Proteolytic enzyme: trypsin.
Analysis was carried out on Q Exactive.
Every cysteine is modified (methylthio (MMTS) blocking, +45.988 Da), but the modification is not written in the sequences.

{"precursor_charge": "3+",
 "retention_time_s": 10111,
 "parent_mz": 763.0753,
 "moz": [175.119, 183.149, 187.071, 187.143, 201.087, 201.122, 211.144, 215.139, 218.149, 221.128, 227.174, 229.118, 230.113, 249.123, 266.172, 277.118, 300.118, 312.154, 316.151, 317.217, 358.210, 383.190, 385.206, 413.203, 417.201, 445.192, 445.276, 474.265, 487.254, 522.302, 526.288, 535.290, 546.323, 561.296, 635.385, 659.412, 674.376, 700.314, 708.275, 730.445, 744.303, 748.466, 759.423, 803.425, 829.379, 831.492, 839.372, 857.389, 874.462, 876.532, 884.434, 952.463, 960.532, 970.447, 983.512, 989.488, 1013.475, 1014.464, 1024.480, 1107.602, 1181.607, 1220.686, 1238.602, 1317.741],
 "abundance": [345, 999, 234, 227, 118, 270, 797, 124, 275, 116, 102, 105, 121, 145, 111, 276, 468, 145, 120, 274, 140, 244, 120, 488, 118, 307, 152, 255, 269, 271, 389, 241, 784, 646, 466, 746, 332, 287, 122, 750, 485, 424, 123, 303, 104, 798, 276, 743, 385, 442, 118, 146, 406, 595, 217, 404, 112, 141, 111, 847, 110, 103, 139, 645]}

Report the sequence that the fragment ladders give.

The precursor is at m/z 763.0753, its charge is 3+, and its neutral mass is 2286.204 Da.

y series (read from the C-terminus; start 19.018, water plus a proton):
y2 218.149: +199.131 = possibly A + K
y3 317.217: +99.068 = V
y4 445.276: +128.059 = Q
y5 546.323: +101.047 = T
y6 659.412: +113.089 = L/I
y7 730.445: +71.033 = A
y8 831.492: +101.047 = T
y9 960.532: +129.040 = E
y10 1107.602: +147.070 = F
y11 1220.686: +113.084 = L/I
y12 1317.741: +97.055 = P
The last y ion falls 969.47 short of MH+, which corresponds to a gap, left open

b series, N-terminal residue first, counted from a proton (1.007):
b2 201.122: +200.115 = possibly L/I + S, or T + V
b3 316.151: +115.029 = D
b4 445.192: +129.041 = E
b ion 744.303: +299.111 = a gap, left open
b ion 857.389: +113.086 = L/I

Between the cleavages of b 857.389 and y 1317.741, by the precursor mass: 113.09 = L/I

The steps fix [gap 200.115]DE[gap 299.111]LLPLFETALTQV[gap 199.131], where a mass stands for residues that they leave open. Mass does not tell L from I, so L stands for either.

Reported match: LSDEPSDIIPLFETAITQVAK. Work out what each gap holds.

Gap 200.115 -> LS (200.116)
Gap 299.111 -> PSD (299.112)
Gap 199.131 -> AK (199.132)
The whole peptide comes to 2286.199 Da, against 2286.204 measured.

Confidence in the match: 99%
Fragment assignments: 201.122 b2 | 218.149 y2 | 300.118 internal PSD | 316.151 b3 | 317.217 y3 | 358.210 internal PLF | 413.203 internal PSDI | 445.192 b4 | 445.276 y4 | 487.254 internal PLFE | 526.288 internal PSDII | 546.323 y5 | 659.412 y6 | 730.445 y7 | 744.303 b7 | 831.492 y8 | 839.372 b8-18 | 857.389 b8 | 952.463 b9-18 | 960.532 y9 | 1107.602 y10 | 1220.686 y11 | 1317.741 y12